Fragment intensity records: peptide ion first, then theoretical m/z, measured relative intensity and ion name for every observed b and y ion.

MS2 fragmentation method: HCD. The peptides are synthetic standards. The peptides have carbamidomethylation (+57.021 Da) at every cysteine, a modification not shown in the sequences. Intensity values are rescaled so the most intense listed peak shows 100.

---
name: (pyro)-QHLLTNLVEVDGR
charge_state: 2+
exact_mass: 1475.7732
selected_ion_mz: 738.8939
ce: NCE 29
ms2:
  175.1190: 1  # y(1)
  232.1404: 29  # y(2)
  249.0982: 79  # b(2)
  347.1674: 12  # y(3)
  362.1823: 100  # b(3)
  446.2358: 12  # y(4)
  475.2664: 30  # b(4)
  558.3064: 15  # y(10)++
  575.2784: 28  # y(5)
  576.3140: 13  # b(5)
  674.3468: 29  # y(6)
  690.3569: 13  # b(6)
  787.4308: 16  # y(7)
  803.4410: 20  # b(7)
  901.4738: 39  # y(8)
  1002.5214: 73  # y(9)
  1031.5520: 4  # b(9)
  1115.6055: 36  # y(10)
  1130.6205: 2  # b(10)
  1228.6896: 15  # y(11)
  1245.6473: 2  # b(11)

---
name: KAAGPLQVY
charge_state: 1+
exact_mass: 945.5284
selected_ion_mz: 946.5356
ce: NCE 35
ms2:
  182.0812: 43  # y(1)
  200.1394: 22  # b(2)
  271.1765: 23  # b(3)
  281.1496: 4  # y(2)
  328.1979: 41  # b(4)
  409.2082: 24  # y(3)
  425.2507: 12  # b(5)
  538.3348: 84  # b(6)
  619.3450: 38  # y(5)
  666.3933: 100  # b(7)
  676.3665: 20  # y(6)
  765.4617: 84  # b(8)
  818.4407: 7  # y(8)

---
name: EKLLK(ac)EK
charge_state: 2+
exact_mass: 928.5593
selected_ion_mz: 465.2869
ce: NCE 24
ms2:
  147.1128: 12  # y(1)
  258.1448: 11  # b(2)
  276.1554: 11  # y(2)
  336.7182: 1  # y(5)++
  371.2289: 13  # b(3)
  400.7657: 26  # y(6)++
  446.2609: 43  # y(3)
  484.3130: 3  # b(4)
  559.3450: 51  # y(4)
  654.4185: 3  # b(5)
  672.4291: 100  # y(5)
  783.4611: 4  # b(6)

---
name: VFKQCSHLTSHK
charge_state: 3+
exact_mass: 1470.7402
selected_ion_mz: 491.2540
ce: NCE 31
ms2:
  147.1128: 18  # y(1)
  247.1441: 14  # b(2)
  284.1717: 7  # y(2)
  361.7008: 3  # y(6)++
  371.2037: 6  # y(3)
  405.2169: 3  # y(7)++
  444.2133: 6  # b(7)++
  472.2514: 16  # y(4)
  500.7553: 2  # b(8)++
  503.2976: 3  # b(4)
  549.2615: 32  # y(9)++
  585.3355: 16  # y(5)
  613.3090: 100  # y(10)++
  663.3283: 7  # b(5)
  686.8431: 55  # y(11)++
  722.3944: 5  # y(6)
  809.4265: 6  # y(7)
  887.4193: 2  # b(7)
  969.4571: 11  # y(8)
  1097.5156: 8  # y(9)
  1188.5830: 2  # b(10)

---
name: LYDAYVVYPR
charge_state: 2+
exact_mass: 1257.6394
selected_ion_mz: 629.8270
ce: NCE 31
ms2:
  175.1190: 4  # y(1)
  272.1717: 15  # y(2)
  277.1547: 19  # b(2)
  392.1816: 39  # b(3)
  435.2350: 28  # y(3)
  463.2187: 11  # b(4)
  534.3035: 44  # y(4)
  626.2820: 3  # b(5)
  633.3719: 57  # y(5)
  725.3505: 1  # b(6)
  796.4352: 52  # y(6)
  867.4723: 36  # y(7)
  982.4993: 100  # y(8)
  1145.5626: 14  # y(9)

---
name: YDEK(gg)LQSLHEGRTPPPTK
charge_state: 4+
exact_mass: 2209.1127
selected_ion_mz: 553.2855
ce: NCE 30
ms2:
  147.1128: 34  # y(1)
  248.1605: 7  # y(2)
  279.0975: 44  # b(2)
  345.2133: 5  # y(3)
  373.8683: 13  # y(10)+++
  382.1847: 3  # b(5)++
  408.1401: 10  # b(3)
  411.5630: 4  # y(11)+++
  427.2481: 19  # y(8)++
  440.5737: 10  # y(12)+++
  442.2660: 7  # y(4)
  446.2140: 3  # b(6)++
  483.2599: 9  # y(13)+++
  491.7694: 18  # y(9)++
  520.9546: 24  # y(14)+++
  524.2585: 7  # b(12)+++
  560.2989: 76  # y(10)++
  601.6672: 37  # y(15)+++
  616.8409: 28  # y(11)++
  622.6429: 6  # b(15)+++
  640.3665: 4  # y(6)
  644.6815: 32  # y(16)+++
  650.2780: 12  # b(4)
  660.3569: 100  # y(12)++
  679.3228: 10  # b(10)++
  683.0237: 81  # y(17)+++
  688.6763: 14  # b(17)+++
  724.3862: 53  # y(13)++
  780.9283: 51  # y(14)++
  853.4890: 6  # y(8)
  901.9972: 7  # y(15)++
  978.4527: 5  # b(7)
  982.5316: 4  # y(9)